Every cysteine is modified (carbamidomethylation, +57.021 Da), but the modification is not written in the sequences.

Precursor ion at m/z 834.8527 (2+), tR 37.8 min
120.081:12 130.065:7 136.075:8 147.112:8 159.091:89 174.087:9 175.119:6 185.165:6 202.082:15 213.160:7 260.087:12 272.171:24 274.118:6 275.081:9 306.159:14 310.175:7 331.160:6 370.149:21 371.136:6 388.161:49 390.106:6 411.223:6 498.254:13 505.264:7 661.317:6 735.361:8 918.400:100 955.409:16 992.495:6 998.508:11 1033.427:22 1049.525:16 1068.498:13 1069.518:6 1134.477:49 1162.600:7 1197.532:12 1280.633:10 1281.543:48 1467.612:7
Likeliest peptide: NSWFTDPCYSTYK
Posterior probability: 0.99
Modifications: only the fixed ones
Elemental formula: C76H101N17O24S
Calculated mass: 1667.6926 Da
Bond coverage: 10 of 12
Protein: SUEL-type lectin domain-containing protein (NEZAVI_LOCUS4999, A0A9P0EDJ1)
Protein positions: 108-120
Neutral mass: 1667.691 Da
Termini: one end was not made by the enzyme
Order not fixed by the main ion series: N1-S2, P7-C8
Ions assigned: 147.112 = y1, 310.175 = y2, 411.223 = y3, 498.254 = y4, 661.317 = y5, 918.400 = y7, 1033.427 = y8, 1134.477 = y9, 1281.543 = y10, 1467.612 = y11, 202.082 = b2, 388.161 = b3, 370.149 = b3-H2O, 371.136 = b3-NH3, 174.087 = a2, 274.118 = internal-SW, 120.081 = Imm-F, 136.075 = Imm-Y, 159.091 = Imm-W

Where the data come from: Organism: Nezara viridula. Experimental condition: material: salivary glands; sex and stage: mature female; extract: soluble protein extract, trypsin digest. Protease for the digest: trypsin. The instrument in this experiment was Q Exactive Plus.